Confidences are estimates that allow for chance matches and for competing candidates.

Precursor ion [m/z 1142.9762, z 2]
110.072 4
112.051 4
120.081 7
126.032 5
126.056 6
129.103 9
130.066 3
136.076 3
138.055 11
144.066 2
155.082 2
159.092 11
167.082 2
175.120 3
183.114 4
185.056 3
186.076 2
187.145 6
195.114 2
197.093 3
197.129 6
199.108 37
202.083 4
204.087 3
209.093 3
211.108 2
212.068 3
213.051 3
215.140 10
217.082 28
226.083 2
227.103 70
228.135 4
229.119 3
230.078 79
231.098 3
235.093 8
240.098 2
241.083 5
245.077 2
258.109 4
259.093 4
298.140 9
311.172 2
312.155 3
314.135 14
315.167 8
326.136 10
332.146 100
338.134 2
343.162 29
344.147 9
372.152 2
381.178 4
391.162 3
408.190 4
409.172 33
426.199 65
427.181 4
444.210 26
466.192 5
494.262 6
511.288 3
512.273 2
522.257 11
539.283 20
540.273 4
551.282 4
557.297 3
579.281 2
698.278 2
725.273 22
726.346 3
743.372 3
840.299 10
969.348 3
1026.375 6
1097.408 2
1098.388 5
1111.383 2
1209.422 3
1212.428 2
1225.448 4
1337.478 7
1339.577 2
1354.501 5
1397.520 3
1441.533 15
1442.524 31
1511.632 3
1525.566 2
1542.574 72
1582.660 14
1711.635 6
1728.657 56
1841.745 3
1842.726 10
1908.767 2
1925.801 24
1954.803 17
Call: DNLTLWTSEQEQDNQEPES, carrying a sodium ion in place of a proton (+21.982 Da) at an undetermined site
How sure: 90%
Organism: Exaiptasia diaphana
Identified fragments: imm(W) at 159.092, int LT-28 at 187.145, int LT-18 at 197.129, int PE-28 at 199.108, a2 at 202.083, int PE-18 at 209.093, b2-18 at 212.068, b2-17 at 213.051, int LT at 215.140, y2-18 at 217.082, int PE at 227.103, int NL at 228.135, b2 at 230.078, y2 at 235.093, int EQ-18 at 240.098, int EQ at 258.109, y3-18 at 314.135, a3 at 315.167, b3-17 at 326.136, y3 at 332.146, b3 at 343.162, b4-18 at 426.199, b4-17 at 427.181, b4 at 444.210, b5-18 at 539.283, b5-17 at 540.273, b5 at 557.297, y6 at 725.273, b6-17 at 726.346, b6 at 743.372, y7 at 840.299, y9 at 1097.408, y10 at 1225.448, y11-17 at 1337.478, y11 at 1354.501, y12 at 1441.533, y13-17 at 1525.566, y13 at 1542.574, y14-17 at 1711.635, y14 at 1728.657, y15 at 1841.745

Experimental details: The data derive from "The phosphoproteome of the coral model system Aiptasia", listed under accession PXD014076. The biological material was derived from Exaiptasia diaphana. The sample: material: whole anemones; extract: TiO2 phosphopeptide enrichment after high pH fractionation. Protease: trypsin. Note that fragments of known charge are reported as if singly charged.